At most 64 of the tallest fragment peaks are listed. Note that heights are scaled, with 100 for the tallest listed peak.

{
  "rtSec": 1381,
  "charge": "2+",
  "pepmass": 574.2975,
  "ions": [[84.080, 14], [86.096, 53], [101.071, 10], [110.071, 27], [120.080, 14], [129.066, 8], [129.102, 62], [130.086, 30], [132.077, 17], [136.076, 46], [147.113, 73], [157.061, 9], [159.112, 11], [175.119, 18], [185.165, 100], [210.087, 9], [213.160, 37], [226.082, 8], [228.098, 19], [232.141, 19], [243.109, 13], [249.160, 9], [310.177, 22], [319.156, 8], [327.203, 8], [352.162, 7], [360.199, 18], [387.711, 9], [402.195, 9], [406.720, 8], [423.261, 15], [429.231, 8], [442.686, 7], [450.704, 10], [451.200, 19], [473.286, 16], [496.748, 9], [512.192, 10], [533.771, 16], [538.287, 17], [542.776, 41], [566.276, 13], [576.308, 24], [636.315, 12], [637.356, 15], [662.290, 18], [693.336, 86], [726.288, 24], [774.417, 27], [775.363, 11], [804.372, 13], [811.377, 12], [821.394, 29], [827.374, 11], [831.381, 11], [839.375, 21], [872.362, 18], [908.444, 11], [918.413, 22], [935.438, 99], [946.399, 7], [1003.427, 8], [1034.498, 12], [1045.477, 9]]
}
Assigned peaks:
175.119  y1 +R
232.141  y2 +G
360.199  y3 +Q
473.286  y4 +I
636.315  y5 +M[Dioxidation]
693.336  y6 +G
821.394  y7 +Q
935.438  y8 +N
1034.498  y9 +V
213.160  b2 +LV
327.203  b3 +N
804.372  y7-NH3
918.413  y8-NH3
310.177  b3-NH3
185.165  a2
243.109  internal-NQ
86.096  Imm-L/I
101.071  Imm-Q
Proposed sequence: LVNQGM[Dioxidation]IQGR
P(correct): 90%
Next best: nothing close
Chemical formula: C46H82N16O16S; Calculated monoisotopic mass: 1146.5815 Da; Error: -1.0 ppm; Explained intensity: 43%; Bond coverage: 9 of 9; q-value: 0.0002; Precursor neutral mass: 1146.580 Da; Stretches of unproven order: none

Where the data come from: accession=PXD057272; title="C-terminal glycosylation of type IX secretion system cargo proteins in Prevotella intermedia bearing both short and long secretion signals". The material is from Prevotella intermedia ATCC 25611 = DSM 20706. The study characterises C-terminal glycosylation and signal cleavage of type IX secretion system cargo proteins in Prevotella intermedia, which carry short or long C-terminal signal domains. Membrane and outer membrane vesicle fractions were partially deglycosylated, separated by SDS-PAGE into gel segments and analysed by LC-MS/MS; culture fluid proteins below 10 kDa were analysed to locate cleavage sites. Recorded for this sample: strain: ATCC 25611; medium: brain-heart infusion and tryptic soy broth with hemin, vitamin K and cysteine; time: 24 h growth. For digestion, trypsin was used. The instrument in this experiment was Orbitrap Fusion Lumos.